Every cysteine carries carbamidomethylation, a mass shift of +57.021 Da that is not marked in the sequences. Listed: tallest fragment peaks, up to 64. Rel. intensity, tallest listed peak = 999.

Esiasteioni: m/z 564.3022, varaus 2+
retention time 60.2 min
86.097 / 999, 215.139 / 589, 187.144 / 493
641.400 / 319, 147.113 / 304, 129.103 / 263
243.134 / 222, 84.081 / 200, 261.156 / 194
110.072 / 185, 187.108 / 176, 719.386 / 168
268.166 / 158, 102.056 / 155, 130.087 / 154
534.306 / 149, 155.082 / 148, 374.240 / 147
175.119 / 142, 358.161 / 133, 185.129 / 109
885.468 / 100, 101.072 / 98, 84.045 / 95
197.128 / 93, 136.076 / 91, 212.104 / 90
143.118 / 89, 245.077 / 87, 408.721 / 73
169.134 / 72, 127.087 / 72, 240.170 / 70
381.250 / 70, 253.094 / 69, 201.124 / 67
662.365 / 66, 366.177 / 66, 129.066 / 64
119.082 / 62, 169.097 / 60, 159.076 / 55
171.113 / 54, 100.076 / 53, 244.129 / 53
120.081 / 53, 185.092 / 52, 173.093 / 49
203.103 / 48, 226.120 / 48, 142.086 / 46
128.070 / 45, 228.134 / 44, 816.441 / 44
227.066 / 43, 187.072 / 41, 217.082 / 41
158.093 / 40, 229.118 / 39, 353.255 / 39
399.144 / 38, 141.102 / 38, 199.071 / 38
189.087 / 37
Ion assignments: y1 at 147.113, y2 at 261.156, y3 at 374.240, y6 at 641.400, y8 at 885.468, b2 at 243.134, b3 at 358.161, y1-H2O at 129.103, y1-NH3 at 130.087, y2-NH3 at 244.129, a2 at 215.139, PG-CO internal at 127.087, GI-CO internal at 143.118, PG internal at 155.082, GI internal at 171.113, ED-CO internal at 217.082, ED-H2O internal at 227.066, IN internal at 228.134, ED internal at 245.077, PGI internal at 268.166, PGII internal at 381.250, imm. E-H2O at 84.045, imm. K-NH3 at 84.081, imm. L/I at 86.097, imm. E at 102.056
Best hit: LEDEPGIINK - high
PTMs: none
Calculated monoisotopic mass: 1126.5870 Da
Precursor error: +2.5 ppm
Share of listed intensity explained: 59%
Cleavages seen: 6 of 9
From protein: Glycine cleavage system H protein (gcsh-1, O62122)
Organism: Caenorhabditis elegans
Neutral mass: 1126.590 Da

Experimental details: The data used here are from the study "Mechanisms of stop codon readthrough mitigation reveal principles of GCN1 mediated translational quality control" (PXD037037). The study covers Caenorhabditis elegans and Homo sapiens. Peptides were produced with trypsin as the protease. Instrument and fragmentation method: Q Exactive HF, HCD.